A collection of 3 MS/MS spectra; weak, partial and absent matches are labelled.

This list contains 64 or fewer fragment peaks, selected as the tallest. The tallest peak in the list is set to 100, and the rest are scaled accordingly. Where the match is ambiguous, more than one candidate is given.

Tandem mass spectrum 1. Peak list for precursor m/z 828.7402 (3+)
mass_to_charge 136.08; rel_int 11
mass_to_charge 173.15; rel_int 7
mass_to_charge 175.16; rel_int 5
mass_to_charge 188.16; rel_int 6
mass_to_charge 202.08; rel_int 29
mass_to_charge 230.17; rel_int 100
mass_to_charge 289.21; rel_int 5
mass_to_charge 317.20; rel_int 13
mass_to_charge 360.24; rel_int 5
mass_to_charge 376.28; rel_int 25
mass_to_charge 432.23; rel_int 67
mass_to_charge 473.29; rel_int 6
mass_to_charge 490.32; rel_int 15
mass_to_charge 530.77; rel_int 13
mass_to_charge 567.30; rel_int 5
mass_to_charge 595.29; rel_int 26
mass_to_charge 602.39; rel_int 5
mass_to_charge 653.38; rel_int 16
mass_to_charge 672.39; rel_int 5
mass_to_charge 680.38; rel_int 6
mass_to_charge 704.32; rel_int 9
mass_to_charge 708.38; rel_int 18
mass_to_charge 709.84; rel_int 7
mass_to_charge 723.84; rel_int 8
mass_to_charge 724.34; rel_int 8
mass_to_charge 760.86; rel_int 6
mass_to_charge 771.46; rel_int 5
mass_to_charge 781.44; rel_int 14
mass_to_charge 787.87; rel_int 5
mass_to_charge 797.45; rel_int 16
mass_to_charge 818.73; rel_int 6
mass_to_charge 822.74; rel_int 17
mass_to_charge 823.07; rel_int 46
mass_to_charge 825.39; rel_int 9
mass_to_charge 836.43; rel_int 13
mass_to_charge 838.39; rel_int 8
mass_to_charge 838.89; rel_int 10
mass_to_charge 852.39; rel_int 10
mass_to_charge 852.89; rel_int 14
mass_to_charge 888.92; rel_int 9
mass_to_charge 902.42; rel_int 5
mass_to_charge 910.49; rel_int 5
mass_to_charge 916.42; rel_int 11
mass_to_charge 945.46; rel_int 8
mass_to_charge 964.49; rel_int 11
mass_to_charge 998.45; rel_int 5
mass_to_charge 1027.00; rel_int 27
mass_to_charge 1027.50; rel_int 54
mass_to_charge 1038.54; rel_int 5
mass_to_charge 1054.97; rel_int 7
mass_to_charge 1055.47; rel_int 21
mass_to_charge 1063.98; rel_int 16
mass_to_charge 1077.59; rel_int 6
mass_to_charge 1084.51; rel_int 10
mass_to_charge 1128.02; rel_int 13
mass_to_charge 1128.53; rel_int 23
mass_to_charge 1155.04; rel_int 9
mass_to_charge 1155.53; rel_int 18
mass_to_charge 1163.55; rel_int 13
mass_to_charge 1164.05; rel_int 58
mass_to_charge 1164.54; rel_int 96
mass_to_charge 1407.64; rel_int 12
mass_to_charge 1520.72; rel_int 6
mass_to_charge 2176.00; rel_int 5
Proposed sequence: (+229.16)-SDYLQQLSMEQEQYNK(+229.16) and a sodium ion in place of a proton (+21.982 Da), position not fixed by the fragments
Certainty: 90%
Not ruled out: none close
Observed mass: 2483.199 Da
Interpreted peaks:
  136.08 Y immonium
  230.17 intact tag
  289.21 a1
  317.20 b1
  376.28 y1
  432.23 b2
  473.29 y2-NH3
  490.32 y2
  567.30 a3
  595.29 b3
  653.38 y3
  680.38 a4
  704.32 y9++
  708.38 b4
  760.86 y10++
  781.44 y4
  822.74 precursor-H2O+++
  823.07 precursor-NH3+++
  836.43 b5
  888.92 y12++
  910.49 y5
  945.46 y13++
  964.49 b6
  1027.00 y14++
  1027.50 y14++ iso1
  1038.54 y6
  1077.59 b7
  1084.51 y15++
  1407.64 y9
  1520.72 y10

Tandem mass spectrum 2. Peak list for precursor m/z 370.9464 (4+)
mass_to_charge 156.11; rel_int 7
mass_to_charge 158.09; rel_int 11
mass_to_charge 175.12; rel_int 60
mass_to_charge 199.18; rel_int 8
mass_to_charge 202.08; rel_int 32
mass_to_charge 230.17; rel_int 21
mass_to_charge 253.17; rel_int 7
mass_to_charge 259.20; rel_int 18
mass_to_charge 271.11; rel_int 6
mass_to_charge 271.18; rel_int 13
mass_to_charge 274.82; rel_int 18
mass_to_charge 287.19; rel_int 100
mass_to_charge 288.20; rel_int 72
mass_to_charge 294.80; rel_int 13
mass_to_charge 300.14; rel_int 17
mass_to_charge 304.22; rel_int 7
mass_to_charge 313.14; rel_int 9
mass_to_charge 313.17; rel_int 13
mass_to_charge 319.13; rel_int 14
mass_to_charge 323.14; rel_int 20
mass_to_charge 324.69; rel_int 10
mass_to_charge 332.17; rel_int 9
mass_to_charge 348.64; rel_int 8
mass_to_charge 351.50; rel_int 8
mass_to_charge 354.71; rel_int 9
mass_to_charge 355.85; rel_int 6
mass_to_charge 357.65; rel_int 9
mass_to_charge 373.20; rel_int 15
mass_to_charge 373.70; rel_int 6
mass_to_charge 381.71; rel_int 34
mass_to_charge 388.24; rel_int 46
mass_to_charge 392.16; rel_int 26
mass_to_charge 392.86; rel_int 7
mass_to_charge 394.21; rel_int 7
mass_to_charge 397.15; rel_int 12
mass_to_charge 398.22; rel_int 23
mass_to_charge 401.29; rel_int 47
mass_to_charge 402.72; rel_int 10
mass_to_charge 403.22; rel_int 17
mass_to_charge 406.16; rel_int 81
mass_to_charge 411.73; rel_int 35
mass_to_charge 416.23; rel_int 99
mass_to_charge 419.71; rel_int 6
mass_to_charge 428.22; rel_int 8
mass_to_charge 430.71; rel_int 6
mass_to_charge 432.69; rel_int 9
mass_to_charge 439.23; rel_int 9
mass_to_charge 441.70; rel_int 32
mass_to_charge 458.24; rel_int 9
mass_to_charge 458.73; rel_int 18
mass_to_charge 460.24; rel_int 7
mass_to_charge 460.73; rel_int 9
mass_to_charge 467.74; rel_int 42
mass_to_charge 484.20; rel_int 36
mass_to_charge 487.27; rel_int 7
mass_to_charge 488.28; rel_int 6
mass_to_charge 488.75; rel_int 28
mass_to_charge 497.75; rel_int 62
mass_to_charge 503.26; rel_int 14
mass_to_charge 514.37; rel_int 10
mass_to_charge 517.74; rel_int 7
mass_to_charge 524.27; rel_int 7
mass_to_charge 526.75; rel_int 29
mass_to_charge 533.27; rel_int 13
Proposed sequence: none found
Observed mass: 1479.756 Da

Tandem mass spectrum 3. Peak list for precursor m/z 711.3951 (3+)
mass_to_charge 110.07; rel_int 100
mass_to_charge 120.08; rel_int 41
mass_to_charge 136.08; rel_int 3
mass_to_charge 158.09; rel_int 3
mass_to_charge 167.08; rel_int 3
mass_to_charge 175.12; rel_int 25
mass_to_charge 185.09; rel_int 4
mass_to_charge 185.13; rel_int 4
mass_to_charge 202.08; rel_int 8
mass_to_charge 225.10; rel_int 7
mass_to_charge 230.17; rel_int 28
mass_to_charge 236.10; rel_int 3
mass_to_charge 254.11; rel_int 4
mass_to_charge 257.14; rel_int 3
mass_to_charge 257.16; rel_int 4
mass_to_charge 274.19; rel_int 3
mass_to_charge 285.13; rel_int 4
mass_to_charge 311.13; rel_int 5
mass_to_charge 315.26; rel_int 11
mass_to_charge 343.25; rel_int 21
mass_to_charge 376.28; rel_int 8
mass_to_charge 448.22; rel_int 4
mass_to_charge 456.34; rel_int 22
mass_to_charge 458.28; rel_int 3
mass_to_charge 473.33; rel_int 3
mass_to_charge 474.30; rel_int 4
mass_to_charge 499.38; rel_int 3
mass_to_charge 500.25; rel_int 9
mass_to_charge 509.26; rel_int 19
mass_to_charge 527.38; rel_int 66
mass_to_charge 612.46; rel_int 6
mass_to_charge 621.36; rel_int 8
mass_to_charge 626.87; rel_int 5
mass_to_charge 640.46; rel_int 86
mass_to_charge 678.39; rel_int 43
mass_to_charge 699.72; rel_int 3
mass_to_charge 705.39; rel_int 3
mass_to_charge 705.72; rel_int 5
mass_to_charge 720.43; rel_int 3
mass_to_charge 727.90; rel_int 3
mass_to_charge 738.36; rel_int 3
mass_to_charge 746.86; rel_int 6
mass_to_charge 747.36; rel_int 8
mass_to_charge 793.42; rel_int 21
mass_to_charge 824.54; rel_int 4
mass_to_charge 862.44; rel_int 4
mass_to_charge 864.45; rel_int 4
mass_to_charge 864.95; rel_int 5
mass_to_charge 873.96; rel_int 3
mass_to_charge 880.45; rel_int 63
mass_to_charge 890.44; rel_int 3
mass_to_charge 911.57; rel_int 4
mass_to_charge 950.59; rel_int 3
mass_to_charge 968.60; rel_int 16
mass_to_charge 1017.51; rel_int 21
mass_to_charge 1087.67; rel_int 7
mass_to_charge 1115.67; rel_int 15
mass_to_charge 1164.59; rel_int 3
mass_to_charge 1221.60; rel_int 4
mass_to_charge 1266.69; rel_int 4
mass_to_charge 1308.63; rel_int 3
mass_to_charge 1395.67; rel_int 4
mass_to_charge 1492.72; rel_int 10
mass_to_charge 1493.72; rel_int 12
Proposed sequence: (+229.16)-IIALPSSGFHSN(+0.98)GFSLVR
Certainty: 99%
Not ruled out: none close
Theoretical neutral mass: 2131.1629 Da; Bonds covered: 15 of 17; Observed mass: 2131.163 Da; Residues whose order the peaks leave open: G13-F14, S15-L16
Interpreted peaks:
  110.07 H immonium
  120.08 F immonium
  158.09 y1-NH3
  167.08 internal PS-H2O
  175.12 y1
  185.09 internal PS
  185.13 internal IA
  225.10 internal HS
  230.17 intact tag
  257.14 internal FH-CO
  257.16 y2-NH3
  274.19 y2
  285.13 internal FH
  315.26 a1
  343.25 b1
  456.34 b2
  474.30 y4
  499.38 a3
  500.25 y9-H2O++
  509.26 y9++
  527.38 b3
  612.46 a4
  626.87 b10++
  640.46 b4
  678.39 y6
  705.39 precursor-H2O+++
  705.72 precursor-NH3+++
  727.90 b12++
  738.36 y14-NH3++
  746.86 y14++
  747.36 y14++ iso1
  793.42 y7
  824.54 b6
  862.44 y8-H2O
  864.45 b15-H2O++
  864.95 b15-H2O++ iso1
  880.45 y8
  911.57 b7
  950.59 b8-H2O
  968.60 b8
  1017.51 y9
  1087.67 a9
  1115.67 b9
  1164.59 y10
  1221.60 y11
  1308.63 y12
  1395.67 y13
  1492.72 y14
  1493.72 y14 iso1

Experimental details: The sample derives from Chryseobacterium sp. P567. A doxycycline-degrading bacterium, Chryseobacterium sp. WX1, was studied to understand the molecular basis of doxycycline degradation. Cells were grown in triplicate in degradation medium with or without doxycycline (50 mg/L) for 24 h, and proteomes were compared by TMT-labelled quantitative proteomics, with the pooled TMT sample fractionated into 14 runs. Digestion: trypsin. The instrument was Orbitrap Exploris 480, and the fragmentation method was HCD.